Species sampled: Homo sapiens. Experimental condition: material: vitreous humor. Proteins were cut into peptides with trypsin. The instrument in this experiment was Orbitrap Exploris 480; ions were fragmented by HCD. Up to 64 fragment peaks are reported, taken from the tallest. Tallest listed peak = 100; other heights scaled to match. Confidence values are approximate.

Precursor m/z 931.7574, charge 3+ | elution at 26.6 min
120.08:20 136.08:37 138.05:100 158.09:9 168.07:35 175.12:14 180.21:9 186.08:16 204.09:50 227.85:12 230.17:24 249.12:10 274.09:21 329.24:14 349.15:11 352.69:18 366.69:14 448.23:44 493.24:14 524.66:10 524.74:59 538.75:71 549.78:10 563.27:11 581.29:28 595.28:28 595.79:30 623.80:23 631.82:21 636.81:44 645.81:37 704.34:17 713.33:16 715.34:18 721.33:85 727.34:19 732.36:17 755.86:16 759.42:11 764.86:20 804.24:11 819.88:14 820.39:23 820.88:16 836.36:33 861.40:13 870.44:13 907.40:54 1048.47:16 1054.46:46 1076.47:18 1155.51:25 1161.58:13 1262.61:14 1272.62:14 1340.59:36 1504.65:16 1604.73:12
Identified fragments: y1 +R = 175.12 | y3 +LC(+57.02) = 448.23 | y4 +D = 563.27 | y6 +GT = 721.33 | y7 +D = 836.36 | y8 +A = 907.40 | y9 +F = 1054.46 | y10 +T = 1155.51 | y12 +GQ = 1340.59 | y14 +TY = 1604.73 | b4 = 732.36 | b4^2 = 366.69 | b7 +PSC(+57.02) = 1076.47 | b7^2 = 538.75 | b8^2 +L = 595.28 | b9^2 +T = 645.81 | b10^2 +Y = 727.34 | b11^2 +G = 755.86 | b12^2 +Q = 819.88 | y1-NH3 = 158.09 | b4-NH3 = 715.34 | b9-H2O = 1272.62 | b9-H2O^2 = 636.81 | b13-H2O^2 = 861.40 | internal TF = 249.12 | imm. F = 120.08 | imm. Y = 136.08 | tag ion = 230.17 | b8^2 iso1 = 595.79
First choice: (+229.16)-RGC(+57.02)EPSC(+57.02)LTYGQTFADGTDLC(+57.02)R - secure
Modifications: a TMT 6/10/11-plex tag on the N-terminus, carbamidomethylation on C3, carbamidomethylation on C7 and carbamidomethylation on C21
Molecular formula: C112[13C]4H182N33[15N]O40S3
Monoisotopic mass: 2792.2519 Da
Precursor error: -0.6 ppm
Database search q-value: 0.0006
Protein match: Retbindin (RTBDN, Q9BSG5)
Residues: 143-164
Taxon: Homo sapiens
Order not fixed by the main ion series: R1-E4, P5-C7, G17-T18, L20-C21